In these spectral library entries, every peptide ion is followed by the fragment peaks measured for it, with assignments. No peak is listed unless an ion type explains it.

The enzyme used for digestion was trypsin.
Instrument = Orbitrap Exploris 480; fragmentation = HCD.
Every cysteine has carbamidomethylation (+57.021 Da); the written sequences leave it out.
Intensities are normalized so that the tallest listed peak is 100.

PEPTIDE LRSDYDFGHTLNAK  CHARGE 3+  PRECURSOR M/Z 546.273
110.071,65 immonium H
120.081,67 immonium F
129.102,62 y1-H2O
130.086,27 y1-NH3
136.076,20 immonium Y
147.113,32 y1
201.123,8 y2-NH3
218.149,13 y2
253.165,7 b2-NH3
332.192,9 y3
333.190,16 y6-H2O^2
342.195,30 y6^2
361.702,8 y7-H2O^2
370.705,14 y7^2
375.673,6 b6^2
435.233,8 y8-H2O^2
444.241,39 y8^2
472.251,19 b4
540.270,30 p-H2O^3
583.281,6 y10^2
587.767,13 b10-H2O^2
596.771,21 b10^2
635.314,9 b5
644.309,8 b11-H2O^2
653.318,9 b11^2
683.382,14 y6
701.330,10 b12-H2O^2
701.829,10 b12-NH3^2
710.336,24 b12^2
740.405,18 y7
745.853,17 b13^2
750.341,100 b6
897.408,10 b7
926.435,5 a8
954.431,44 b8
Estimated confidence: high

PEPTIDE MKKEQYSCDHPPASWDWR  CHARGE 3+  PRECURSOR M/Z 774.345
101.071,9 immonium Q
102.055,23 immonium E
104.053,11 immonium M
110.071,16 immonium H
175.119,13 y1
260.142,15 b2
361.198,100 y2
507.742,55 y8^2
654.279,31 b10^2
687.967,26 y16^3
730.662,10 y17^3
757.314,11 y12^2
768.347,23 p-H2O^3
768.664,25 p-NH3^3
838.851,13 y13^2
894.369,8 y14-NH3^2
902.885,13 y14^2
917.426,25 y7
967.399,33 y15^2
980.920,41 b16^2
1014.478,43 y8
1031.448,38 y16^2
1170.484,8 b9
1307.549,23 b10
Estimated confidence: high

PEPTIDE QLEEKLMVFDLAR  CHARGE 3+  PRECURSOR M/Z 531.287
101.071,10 a1
102.055,7 immonium E
104.053,24 immonium M
120.081,51 immonium F
175.119,14 y1
214.155,18 a2
224.139,6 b2-H2O
225.122,5 b2-NH3
229.131,3 y2-NH3
240.134,7 internal EK-H2O
242.150,4 b2
246.156,8 y2
258.144,3 internal EK
263.102,4 internal FD
311.171,7 y5^2
359.240,33 y3
362.208,8 b6-H2O^2
427.725,7 b7-H2O^2
474.266,54 y4
525.284,36 p-H2O^3
546.812,7 y9^2
610.320,11 b5-H2O
621.334,100 y5
666.851,9 y11-H2O^2
675.857,6 y11^2
720.403,49 y6
724.387,27 b6-NH3
732.399,4 y12^2
851.443,33 y7
855.426,20 b7-NH3
954.495,6 b8-NH3
964.527,15 y8
Estimated confidence: high